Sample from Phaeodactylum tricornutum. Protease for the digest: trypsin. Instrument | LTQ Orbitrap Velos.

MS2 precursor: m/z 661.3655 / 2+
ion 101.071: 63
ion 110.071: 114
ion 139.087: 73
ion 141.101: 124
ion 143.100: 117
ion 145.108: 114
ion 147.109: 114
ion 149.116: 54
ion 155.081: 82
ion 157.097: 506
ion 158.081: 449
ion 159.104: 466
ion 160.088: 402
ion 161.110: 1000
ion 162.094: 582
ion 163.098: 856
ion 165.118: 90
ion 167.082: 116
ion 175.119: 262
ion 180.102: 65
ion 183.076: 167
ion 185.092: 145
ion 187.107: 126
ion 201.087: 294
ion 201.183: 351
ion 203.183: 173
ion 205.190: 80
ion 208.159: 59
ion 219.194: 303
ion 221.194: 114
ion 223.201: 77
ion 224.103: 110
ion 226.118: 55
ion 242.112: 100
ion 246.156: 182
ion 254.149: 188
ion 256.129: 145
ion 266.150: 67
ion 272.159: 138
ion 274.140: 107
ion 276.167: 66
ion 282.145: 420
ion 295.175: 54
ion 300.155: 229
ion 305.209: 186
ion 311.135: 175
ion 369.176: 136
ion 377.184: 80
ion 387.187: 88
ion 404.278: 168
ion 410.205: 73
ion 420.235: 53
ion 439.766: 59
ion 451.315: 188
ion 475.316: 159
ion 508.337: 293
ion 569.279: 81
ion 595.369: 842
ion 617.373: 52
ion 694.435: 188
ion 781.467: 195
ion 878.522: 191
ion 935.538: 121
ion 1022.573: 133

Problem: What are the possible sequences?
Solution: [+42.0106]-ASVSGPSVSGK[+304.2054]
ID confidence: secure, 99%
Next best: none

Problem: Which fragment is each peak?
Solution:
183.076	b2-H2O
201.087	b2
224.103	int(SGP-H2O)
242.112	int(SGP)
256.129	int(SVS-H2O)
272.159	a3
274.140	int(SVS)
282.145	b3-H2O
300.155	b3
305.209	whole tag
369.176	b4-H2O
387.187	b4
439.766	y6(2+)
451.315	y1
508.337	y2
595.369	y3
694.435	y4
781.467	y5
878.522	y6
935.538	y7
1022.573	y8

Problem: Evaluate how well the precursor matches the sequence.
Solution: m/z calculated: 661.3669. Resulting error: -2.1 ppm.